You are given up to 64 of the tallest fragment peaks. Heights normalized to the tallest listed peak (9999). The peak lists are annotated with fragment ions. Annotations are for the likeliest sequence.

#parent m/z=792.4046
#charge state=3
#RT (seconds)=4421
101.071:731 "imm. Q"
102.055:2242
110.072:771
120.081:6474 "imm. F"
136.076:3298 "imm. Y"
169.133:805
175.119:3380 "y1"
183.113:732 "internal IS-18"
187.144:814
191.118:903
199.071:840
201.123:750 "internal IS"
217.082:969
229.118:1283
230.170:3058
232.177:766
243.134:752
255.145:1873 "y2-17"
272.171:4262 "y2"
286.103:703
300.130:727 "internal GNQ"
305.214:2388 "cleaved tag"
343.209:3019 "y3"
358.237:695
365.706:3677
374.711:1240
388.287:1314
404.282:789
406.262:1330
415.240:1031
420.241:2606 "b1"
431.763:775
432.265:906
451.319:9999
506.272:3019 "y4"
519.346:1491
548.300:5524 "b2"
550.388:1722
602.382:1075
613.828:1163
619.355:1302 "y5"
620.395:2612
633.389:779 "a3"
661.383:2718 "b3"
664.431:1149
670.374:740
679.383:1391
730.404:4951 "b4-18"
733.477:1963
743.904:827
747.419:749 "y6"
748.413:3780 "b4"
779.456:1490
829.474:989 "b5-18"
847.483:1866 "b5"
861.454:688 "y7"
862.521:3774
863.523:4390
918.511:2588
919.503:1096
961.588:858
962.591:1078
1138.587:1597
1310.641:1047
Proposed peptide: [TMTpro]-DQISVAFGDGYGNQIYAPR (almost certain, 99%)
Modified residues: a TMTpro tag on the N-terminus | Monoisotopic mass: 2374.1878 Da | Precursor error: +1.7 ppm | Explained intensity: 46% | Measured neutral mass: 2374.192 Da | Stretches of unproven order: A6-G12

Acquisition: Sampled organism(s): Arabidopsis thaliana. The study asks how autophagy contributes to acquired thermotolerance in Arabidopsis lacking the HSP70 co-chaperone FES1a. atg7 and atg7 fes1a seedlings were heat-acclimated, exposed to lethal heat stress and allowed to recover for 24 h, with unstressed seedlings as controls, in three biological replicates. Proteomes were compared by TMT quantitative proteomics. Conditions of this sample: material: seedlings; medium: MS solid medium. The digestion used trypsin. Acquired on Q Exactive HF with HCD.